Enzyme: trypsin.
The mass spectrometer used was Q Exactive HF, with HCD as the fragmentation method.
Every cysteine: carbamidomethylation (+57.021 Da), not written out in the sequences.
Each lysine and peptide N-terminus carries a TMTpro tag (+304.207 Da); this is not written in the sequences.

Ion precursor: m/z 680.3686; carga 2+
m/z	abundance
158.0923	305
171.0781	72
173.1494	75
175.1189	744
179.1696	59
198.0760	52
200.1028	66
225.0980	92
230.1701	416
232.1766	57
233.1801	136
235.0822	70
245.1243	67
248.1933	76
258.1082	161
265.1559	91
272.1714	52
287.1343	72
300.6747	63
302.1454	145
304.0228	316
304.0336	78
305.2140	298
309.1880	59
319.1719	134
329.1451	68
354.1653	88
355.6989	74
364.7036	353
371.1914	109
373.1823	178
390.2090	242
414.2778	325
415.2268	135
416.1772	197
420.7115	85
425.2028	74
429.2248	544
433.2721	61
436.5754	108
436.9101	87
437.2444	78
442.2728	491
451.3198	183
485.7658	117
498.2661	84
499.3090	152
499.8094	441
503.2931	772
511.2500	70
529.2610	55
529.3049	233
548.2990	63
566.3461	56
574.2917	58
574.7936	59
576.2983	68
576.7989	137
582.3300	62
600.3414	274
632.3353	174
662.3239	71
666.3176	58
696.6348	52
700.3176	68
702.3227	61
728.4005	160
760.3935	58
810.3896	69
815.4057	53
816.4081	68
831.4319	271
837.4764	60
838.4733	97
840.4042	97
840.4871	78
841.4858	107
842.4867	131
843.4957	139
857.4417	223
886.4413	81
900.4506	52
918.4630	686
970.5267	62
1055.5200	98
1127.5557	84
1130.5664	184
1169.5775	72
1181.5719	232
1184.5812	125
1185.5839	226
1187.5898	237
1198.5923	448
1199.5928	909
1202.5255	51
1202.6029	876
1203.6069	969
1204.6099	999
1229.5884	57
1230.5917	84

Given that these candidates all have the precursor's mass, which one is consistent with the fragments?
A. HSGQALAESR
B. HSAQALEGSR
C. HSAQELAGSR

Option C. How many b and y ions does each candidate match? 5 for A, 10 for B and 16 for C.

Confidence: 99%
Labelled peaks: 175.1189 y1+; 319.1719 y3+; 390.2090 y4+; 503.2931 y5+; 632.3353 y6+; 760.3935 y7+; 831.4319 y8+; 918.4630 y9+; 442.2728 b1+; 529.3049 b2+; 600.3414 b3+; 728.4005 b4+; 857.4417 b5+; 429.2248 b5++; 970.5267 b6+; 485.7658 b6++; 158.0923 y1-NH3+; 245.1243 y2-NH3+; 302.1454 y3-NH3+; 373.1823 y4-NH3+; 900.4506 y9-H2O+; 582.3300 b3-H2O+; 420.7115 b5-NH3++; 414.2778 a1+; 287.1343 internal SAQ; 329.1451 internal AQE; 371.1914 internal QEL; 416.1772 internal SAQE; 305.2140 cleaved tag